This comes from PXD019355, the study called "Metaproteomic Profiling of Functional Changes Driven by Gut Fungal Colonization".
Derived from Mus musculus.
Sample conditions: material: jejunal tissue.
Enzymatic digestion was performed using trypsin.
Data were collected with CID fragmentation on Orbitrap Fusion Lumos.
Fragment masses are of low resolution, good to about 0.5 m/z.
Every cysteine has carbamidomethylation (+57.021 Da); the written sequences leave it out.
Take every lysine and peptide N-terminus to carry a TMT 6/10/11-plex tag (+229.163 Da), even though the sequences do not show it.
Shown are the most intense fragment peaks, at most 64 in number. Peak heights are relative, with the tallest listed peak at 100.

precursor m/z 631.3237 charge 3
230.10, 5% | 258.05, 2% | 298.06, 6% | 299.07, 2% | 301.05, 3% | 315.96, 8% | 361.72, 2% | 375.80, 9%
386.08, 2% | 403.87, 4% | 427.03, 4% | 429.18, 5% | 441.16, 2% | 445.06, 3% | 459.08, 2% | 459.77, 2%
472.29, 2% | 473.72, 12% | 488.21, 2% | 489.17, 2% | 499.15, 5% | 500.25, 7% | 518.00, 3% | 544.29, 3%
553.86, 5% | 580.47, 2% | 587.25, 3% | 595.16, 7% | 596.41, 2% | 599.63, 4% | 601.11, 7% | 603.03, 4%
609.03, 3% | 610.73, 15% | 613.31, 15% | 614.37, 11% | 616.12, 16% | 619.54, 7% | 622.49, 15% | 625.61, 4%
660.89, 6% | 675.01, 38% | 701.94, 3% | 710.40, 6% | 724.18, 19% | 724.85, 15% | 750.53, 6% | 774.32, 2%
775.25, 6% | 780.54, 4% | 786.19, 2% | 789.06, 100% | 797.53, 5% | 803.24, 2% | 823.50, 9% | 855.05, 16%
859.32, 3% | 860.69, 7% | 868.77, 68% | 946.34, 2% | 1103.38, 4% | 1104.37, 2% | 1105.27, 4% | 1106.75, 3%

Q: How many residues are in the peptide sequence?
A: 11 residues.

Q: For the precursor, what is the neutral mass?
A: (m/z − 1.00728) × 3 = 1890.949 Da.

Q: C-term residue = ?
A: Residue: histidine (H).

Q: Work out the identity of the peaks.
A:
315.96 → y2
445.06 → y3
544.29 → y4
786.19 → y6
946.34 → y7
375.80 → b2++
1106.75 → b5
553.86 → b5++
610.73 → b6++
675.01 → b7++
724.18 → b8++
789.06 → b9++
868.77 → b10++
298.06 → y2-H2O
473.72 → y7++ or b4++

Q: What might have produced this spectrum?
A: YKPVCNQVECH
ID confidence: secure, 99%